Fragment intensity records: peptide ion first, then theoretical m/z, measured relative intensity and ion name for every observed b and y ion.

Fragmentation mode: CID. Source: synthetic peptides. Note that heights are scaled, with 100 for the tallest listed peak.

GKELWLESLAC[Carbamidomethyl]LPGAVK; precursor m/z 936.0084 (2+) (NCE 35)
315.166/4 <b3+> | 317.218/2 <y3+> | 374.240/5 <y4+> | 408.226/1 <y8++> | 428.250/11 <b4+> | 471.293/77 <y5+> | 472.248/20 <b8++> | 528.790/2 <b9++>
572.805/1 <y11++> | 584.377/21 <y6+> | 614.330/23 <b5+> | 629.347/1 <y12++> | 644.324/1 <b11++> | 700.866/4 <b12++> | 722.387/1 <y13++> | 727.414/41 <b6+>
744.407/56 <y7+> | 749.392/3 <b13++> | 777.903/2 <b14++> | 778.929/3 <y14++> | 813.421/7 <b15++> | 815.444/100 <y8+> | 843.450/4 <y15++> | 856.456/38 <b7+>
862.956/12 <b16++> | 907.498/6 <y16++> | 928.528/37 <y9+> | 943.488/6 <b8+> | 1015.560/77 <y10+> | 1056.572/52 <b9+> | 1127.609/48 <b10+> | 1144.603/73 <y11+>
1257.687/76 <y12+> | 1287.640/22 <b11+> | 1400.724/82 <b12+> | 1443.766/42 <y13+> | 1497.777/3 <b13+> | 1554.798/2 <b14+> | 1556.850/11 <y14+> | 1625.836/10 <b15+>
1685.893/6 <y15+> | 1724.904/6 <b16+>

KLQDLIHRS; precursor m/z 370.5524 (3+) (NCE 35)
200.109/23 <y3++> | 242.186/3 <b2+> | 256.651/15 <y4++> | 262.151/9 <y2+> | 313.193/52 <y5++> | 356.224/1 <b6++> | 399.210/100 <y3+> | 424.753/2 <b7++>
434.735/16 <y7++> | 485.272/26 <b4+> | 491.277/52 <y8++> | 502.804/1 <b8++> | 512.294/23 <y4+> | 598.356/27 <b5+> | 625.378/2 <y5+> | 711.440/3 <b6+>
740.405/5 <y6+>

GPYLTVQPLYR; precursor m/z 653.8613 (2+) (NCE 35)
318.145/19 <b3+> | 338.182/5 <y2+> | 431.229/17 <b4+> | 451.266/2 <y3+> | 532.277/21 <b5+> | 548.319/90 <y4+> | 576.824/4 <y9++> | 625.351/6 <y10++>
631.345/28 <b6+> | 676.378/80 <y5+> | 759.404/33 <b7+> | 775.446/61 <y6+> | 876.494/100 <y7+> | 969.540/4 <b9+> | 989.578/26 <y8+> | 1132.604/8 <b10+>
1152.641/6 <y9+>

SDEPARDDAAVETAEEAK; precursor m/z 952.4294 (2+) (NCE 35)
332.109/1 <b3+> | 347.193/4 <y3+> | 476.235/5 <y4+> | 479.199/2 <b9++> | 514.718/2 <b10++> | 547.272/5 <y5+> | 564.252/1 <b11++> | 624.783/3 <y12++>
648.320/15 <y6+> | 656.300/4 <b6+> | 702.834/2 <y13++> | 714.815/2 <b14++> | 738.352/4 <y14++> | 771.327/10 <b7+> | 777.362/17 <y7+> | 779.337/3 <b15++>
786.879/60 <y15++> | 843.858/8 <b16++> | 851.400/100 <y16++> | 876.431/7 <y8+> | 879.377/2 <b17++> | 886.354/30 <b8+> | 908.913/4 <y17++> | 957.391/2 <b9+>
1018.505/29 <y10+> | 1028.428/13 <b10+> | 1127.496/26 <b11+> | 1133.532/11 <y11+> | 1248.559/4 <y12+> | 1256.539/29 <b12+> | 1357.587/9 <b13+> | 1428.624/8 <b14+>
1475.697/1 <y14+> | 1557.666/11 <b15+> | 1572.750/2 <y15+> | 1686.709/15 <b16+> | 1757.746/8 <b17+>

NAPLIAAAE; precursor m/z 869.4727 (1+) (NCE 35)
396.224/4 <b4+> | 474.256/6 <y5+> | 509.308/15 <b5+> | 580.345/19 <b6+> | 651.382/52 <b7+> | 684.393/45 <y7+> | 722.420/100 <b8+> | 755.430/3 <y8+>

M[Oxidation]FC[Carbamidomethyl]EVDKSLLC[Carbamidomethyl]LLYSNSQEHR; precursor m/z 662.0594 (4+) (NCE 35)
295.111/4 <b2+> | 312.178/4 <y2+> | 385.681/2 <y6++> | 429.197/7 <y7++> | 441.220/7 <y3+> | 455.142/7 <b3+> | 463.691/2 <b7++> | 469.554/7 <y11+++>
507.207/11 <b8++> | 510.728/22 <y8++> | 544.944/2 <y13+++> | 563.749/7 <b9++> | 567.270/29 <y9++> | 569.279/11 <y4+> | 573.954/2 <y14+++> | 584.184/11 <b4+>
616.653/22 <y15+++> | 620.291/9 <b10++> | 623.812/31 <y10++> | 654.995/7 <y16+++> | 656.311/4 <y5+> | 683.253/9 <b5+> | 688.018/18 <y17+++> | 700.306/9 <b11++>
703.828/56 <y11++> | 731.032/22 <y18+++> | 756.848/9 <b12++> | 760.370/64 <y12++> | 770.354/11 <y6+> | 784.375/100 <y19+++> | 798.280/11 <b6+> | 813.390/9 <b13++>
816.912/13 <y13++> | 833.398/31 <y20+++> | 857.386/16 <y7+> | 860.428/20 <y14++> | 894.922/4 <b14++> | 924.475/2 <y15++> | 926.375/7 <b7+> | 995.460/4 <b16++>
1013.407/4 <b8+> | 1020.449/11 <y8+> | 1096.044/4 <y18++> | 1126.491/4 <b9+> | 1239.575/2 <b10+>

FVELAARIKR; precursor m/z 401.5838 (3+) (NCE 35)
175.119/3 <y1+> | 247.144/6 <b2+> | 322.222/1 <y5++> | 357.740/2 <y6++> | 376.187/1 <b3+> | 414.282/8 <y7++> | 478.804/100 <y8++> | 528.338/8 <y9++>
631.345/2 <b6+>

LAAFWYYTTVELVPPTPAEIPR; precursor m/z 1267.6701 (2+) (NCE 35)
682.388/2 <y6+> | 977.541/100 <y9+> | 1076.610/4 <y10+> | 1189.694/1 <y11+> | 1216.604/2 <b10+> | 1318.737/4 <y12+> | 1345.646/2 <b11+> | 1458.730/4 <b12+>
1557.799/27 <b13+>